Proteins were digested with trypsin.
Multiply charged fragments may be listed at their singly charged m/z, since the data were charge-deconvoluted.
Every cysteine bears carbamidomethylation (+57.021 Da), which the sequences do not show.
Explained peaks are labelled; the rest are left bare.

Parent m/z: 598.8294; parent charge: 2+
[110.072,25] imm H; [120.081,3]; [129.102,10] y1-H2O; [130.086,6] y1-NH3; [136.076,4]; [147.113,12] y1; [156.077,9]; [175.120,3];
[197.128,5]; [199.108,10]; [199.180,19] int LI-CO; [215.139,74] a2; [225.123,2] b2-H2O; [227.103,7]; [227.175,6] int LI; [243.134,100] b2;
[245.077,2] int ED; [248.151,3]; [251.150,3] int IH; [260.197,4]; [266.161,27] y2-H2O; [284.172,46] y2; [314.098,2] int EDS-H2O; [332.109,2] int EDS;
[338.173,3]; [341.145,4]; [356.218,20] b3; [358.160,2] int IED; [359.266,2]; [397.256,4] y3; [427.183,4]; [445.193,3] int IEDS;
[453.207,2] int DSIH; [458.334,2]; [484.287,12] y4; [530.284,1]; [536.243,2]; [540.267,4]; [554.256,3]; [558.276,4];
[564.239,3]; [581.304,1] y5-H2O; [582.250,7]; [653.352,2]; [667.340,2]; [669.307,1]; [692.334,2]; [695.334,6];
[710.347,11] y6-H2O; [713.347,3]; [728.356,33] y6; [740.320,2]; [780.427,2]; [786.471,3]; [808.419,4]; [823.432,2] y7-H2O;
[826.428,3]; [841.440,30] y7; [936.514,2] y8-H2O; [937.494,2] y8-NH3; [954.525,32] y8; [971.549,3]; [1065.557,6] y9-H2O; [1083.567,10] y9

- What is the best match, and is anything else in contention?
  IELIEDSIHK
Estimated probability: 0.99

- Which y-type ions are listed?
  y1, y2, y3, y4, y6, y7, y8 and y9.

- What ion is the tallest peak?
  Ion b2 is the peak at m/z 243.134: the first 2 residues (IE), charge 1+.

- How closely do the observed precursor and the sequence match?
  We calculate m/z 598.8297, so the error is -0.5 ppm.